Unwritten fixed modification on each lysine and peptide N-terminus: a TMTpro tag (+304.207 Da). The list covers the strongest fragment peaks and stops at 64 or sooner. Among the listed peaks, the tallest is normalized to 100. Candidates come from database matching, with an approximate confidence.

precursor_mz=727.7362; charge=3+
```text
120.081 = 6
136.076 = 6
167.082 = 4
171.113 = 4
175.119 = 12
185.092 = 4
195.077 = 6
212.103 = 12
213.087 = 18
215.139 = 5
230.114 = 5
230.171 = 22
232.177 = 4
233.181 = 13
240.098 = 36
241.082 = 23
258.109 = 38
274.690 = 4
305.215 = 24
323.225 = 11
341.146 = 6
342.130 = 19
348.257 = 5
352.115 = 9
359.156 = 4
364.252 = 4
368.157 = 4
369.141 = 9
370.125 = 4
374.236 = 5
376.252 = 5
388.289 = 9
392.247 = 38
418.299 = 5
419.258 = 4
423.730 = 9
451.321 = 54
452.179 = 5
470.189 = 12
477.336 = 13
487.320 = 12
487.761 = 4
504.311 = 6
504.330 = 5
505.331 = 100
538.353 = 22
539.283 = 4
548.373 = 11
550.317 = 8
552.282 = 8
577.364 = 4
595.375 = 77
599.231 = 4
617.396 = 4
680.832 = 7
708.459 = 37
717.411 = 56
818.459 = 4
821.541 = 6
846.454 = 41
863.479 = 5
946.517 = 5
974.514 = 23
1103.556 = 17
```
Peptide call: SLPDEQEQEIIGSK 0.99
Modifications: only the fixed ones
Precursor error: +2.1 ppm
Intensity explained: 71%
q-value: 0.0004
Taxon: Rattus norvegicus
Observed mass: 2180.187 Da
Peak annotations: 505.331: b_2 | 595.375: y_3 | 717.411: b_4 | 451.321: y_1 | 846.454: b_5 | 258.109: int(EQ) | 392.247: b_1 | 708.459: y_4 | 240.098: int(EQ-H2O) | 305.215: cleaved tag | 974.514: b_6 | 538.353: y_2 | 342.130: int(PDE) | 213.087: int(PD) | 1103.556: b_7 | 477.336: a_2 | 487.320: b_2-H2O | 470.189: int(PDEQ) | 821.541: y_5 | 230.114: int(EQ-CO) | 946.517: a_6 | 599.231: int(PDEQE) | 577.364: y_3-H2O | 364.252: a_1 | 171.113: int(IG) | 818.459: a_5 | 185.092: int(PD-CO)

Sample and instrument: Sample species: Rattus norvegicus. Proteins were cut into peptides with trypsin. Peptides were fragmented with HCD and the spectra were recorded on Orbitrap Fusion.